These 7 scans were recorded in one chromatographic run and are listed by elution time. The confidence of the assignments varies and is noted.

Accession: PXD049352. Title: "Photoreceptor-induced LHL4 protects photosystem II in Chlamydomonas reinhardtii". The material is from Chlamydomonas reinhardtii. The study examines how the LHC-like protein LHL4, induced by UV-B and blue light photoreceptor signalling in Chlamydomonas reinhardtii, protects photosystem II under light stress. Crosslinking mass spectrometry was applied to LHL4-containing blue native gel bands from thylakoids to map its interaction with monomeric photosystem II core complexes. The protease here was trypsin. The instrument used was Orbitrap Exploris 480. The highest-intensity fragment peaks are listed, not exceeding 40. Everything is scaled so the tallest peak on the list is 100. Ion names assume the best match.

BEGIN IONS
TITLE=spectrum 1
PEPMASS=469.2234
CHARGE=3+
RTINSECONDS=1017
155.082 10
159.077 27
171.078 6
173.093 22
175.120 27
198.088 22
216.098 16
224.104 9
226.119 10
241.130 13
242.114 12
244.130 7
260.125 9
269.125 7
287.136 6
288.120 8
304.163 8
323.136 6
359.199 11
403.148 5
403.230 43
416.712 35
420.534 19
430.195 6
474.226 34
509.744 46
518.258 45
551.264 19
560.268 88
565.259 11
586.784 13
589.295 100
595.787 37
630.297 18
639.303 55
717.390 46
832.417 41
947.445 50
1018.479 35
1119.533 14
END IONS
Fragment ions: 175.12 is y1 +R; 304.16 is y2 +E; 403.23 is y3 +V; 518.26 is y4 +D; 589.30 is y5 +A; 717.39 is y6 +K; 359.20 is y6(2+); 832.42 is y7 +D; 416.71 is y7(2+); 947.45 is y8 +D; 474.23 is y8(2+); 1018.48 is y9 +A; 509.74 is y9(2+); 1119.53 is y10 +T; 560.27 is y10(2+); 595.79 is y11(2+) +A; 639.30 is y12(2+) +S; 216.10 is b3 +GAS; 287.14 is b4 +A; 551.26 is y10-H2O(2+); 586.78 is y11-H2O(2+); 630.30 is y12-H2O(2+); 198.09 is b3-H2O; 269.13 is b4-H2O; 155.08 is int AT-H2O; 159.08 is int AS; 173.09 is int AT; 242.11 is int SAT-H2O; 244.13 is int DK; 260.13 is int SAT; 288.12 is int TAD; 403.15 is int TADD; 430.20 is int ADDK
Rank 1: GASATADDKADVER [0.99]
Mods: none
Species: Chlamydomonas reinhardtii

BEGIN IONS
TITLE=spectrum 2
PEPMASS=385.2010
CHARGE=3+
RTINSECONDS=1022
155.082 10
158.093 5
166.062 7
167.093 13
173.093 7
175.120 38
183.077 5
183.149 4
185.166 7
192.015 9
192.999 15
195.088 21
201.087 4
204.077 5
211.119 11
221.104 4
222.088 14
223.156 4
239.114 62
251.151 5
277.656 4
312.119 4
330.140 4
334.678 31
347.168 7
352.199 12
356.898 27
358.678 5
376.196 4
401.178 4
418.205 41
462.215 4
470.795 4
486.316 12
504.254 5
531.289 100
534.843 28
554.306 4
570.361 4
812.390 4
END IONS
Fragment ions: 812.39 is y8; 462.22 is y9-H2O(2+); 185.17 is a2
Rank 1: LVEDTGPHASK [0.60]
Another precursor seems to contribute: THLAGDR (2+, m/z 385.20): 175.12 is y1; 239.11 is b2; 347.17 is y3; 352.20 is b3; 418.21 is y4; 531.29 is y5

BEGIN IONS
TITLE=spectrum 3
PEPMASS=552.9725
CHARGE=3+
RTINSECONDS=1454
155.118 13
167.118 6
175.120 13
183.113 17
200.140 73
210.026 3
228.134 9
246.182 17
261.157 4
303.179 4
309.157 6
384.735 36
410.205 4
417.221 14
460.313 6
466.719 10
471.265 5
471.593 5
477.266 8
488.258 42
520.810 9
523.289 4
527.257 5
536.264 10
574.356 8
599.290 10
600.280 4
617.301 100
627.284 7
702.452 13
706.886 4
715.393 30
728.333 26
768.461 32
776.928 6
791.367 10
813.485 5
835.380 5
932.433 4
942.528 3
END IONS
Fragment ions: 175.12 is y1 +R; 303.18 is y2 +Q; 417.22 is y3 +N; 488.26 is y4 +A; 617.30 is y5 +E; 309.16 is y5(2+); 520.81 is b9(2+); 599.29 is y5-H2O; 600.28 is y5-NH3; 728.33 is y6-H2O
Rank 1: KNTIVKNLEEANQR [0.90]
Mods: none
Species: Chlamydomonas reinhardtii

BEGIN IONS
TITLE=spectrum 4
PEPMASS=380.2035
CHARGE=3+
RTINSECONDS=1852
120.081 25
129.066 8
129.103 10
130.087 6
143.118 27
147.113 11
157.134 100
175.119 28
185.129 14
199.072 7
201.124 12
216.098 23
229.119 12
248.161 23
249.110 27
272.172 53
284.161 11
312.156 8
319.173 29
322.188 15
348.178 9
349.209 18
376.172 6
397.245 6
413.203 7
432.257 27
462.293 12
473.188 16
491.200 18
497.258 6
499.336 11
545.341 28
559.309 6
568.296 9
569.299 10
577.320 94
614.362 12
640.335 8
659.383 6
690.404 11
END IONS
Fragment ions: 175.12 is y1 +R; 497.26 is y4 +GQH; 568.30 is y5 +A; 143.12 is a2
Rank 1: GLIDTAAGQHR [0.90]
Mods: none
Species: Chlamydomonas reinhardtii

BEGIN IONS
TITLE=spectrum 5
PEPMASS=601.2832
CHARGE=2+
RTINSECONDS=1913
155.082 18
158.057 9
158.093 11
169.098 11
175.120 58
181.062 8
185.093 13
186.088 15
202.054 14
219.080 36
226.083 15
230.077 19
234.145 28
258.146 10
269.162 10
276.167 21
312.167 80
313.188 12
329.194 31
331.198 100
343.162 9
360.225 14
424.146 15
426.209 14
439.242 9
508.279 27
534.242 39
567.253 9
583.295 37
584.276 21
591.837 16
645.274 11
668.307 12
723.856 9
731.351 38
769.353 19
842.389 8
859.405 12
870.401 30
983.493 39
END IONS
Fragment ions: 508.28 is y4; 668.31 is y5 +C[+57.0215]; 769.35 is y6 +T; 870.40 is y7 +T; 983.49 is y8 +L; 219.08 is b2 +AM[+15.9949]; 155.08 is b2-CH4SO
Rank 1: AM[+15.9949]LTTC[+57.0215]PTYK [0.99]
Mods: oxidation on M2 and carbamidomethylation on C6
Species: Chlamydomonas reinhardtii

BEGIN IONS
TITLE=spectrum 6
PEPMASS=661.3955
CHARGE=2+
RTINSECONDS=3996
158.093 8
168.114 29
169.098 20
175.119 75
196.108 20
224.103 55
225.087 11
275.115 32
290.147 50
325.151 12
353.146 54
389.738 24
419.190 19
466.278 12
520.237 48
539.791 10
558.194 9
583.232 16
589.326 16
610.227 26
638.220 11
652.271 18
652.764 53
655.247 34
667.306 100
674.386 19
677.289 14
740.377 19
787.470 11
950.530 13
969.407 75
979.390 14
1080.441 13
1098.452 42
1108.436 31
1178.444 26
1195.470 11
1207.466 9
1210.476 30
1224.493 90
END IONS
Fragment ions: 175.12 is y1 +R; 466.28 is y4 +PPP; 158.09 is y1-NH3
Rank 1: VTTLALTGVPPPR [0.60]

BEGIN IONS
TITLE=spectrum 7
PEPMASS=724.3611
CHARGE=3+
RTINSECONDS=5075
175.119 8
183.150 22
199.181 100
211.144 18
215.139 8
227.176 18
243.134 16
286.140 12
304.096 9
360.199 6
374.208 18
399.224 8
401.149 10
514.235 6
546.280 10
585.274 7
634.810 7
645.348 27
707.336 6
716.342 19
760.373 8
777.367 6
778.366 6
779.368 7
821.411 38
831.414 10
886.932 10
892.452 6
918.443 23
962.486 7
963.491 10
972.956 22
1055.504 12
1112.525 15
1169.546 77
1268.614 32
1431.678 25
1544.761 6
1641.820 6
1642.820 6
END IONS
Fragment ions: 175.12 is y1 +R; 360.20 is y3 +AN; 546.28 is y4 +W; 645.35 is y5 +V; 760.37 is y6 +D; 831.41 is y7 +A; 918.44 is y8 +S; 1055.50 is y9 +H; 1112.53 is y10 +G; 1169.55 is y11 +G; 585.27 is y11(2+); 1268.61 is y12 +V; 634.81 is y12(2+); 1431.68 is y13 +Y; 716.34 is y13(2+); 1544.76 is y14 +I; 1641.82 is y15 +P; 821.41 is y15(2+); 886.93 is y16(2+) +M; 972.96 is y18(2+) +GD; 227.18 is b2 +LI; 399.22 is b4 +GD; 707.34 is y13-H2O(2+); 199.18 is a2; 183.15 is int PI-CO; 211.14 is int PI; 286.14 is int IGD; 304.10 is int GDM; 374.21 is int PIY; 401.15 is int GDMP; 1642.82 is y15 M+1
Rank 1: LIGDMPIYVGGHSADVWANR [0.99]
Mods: none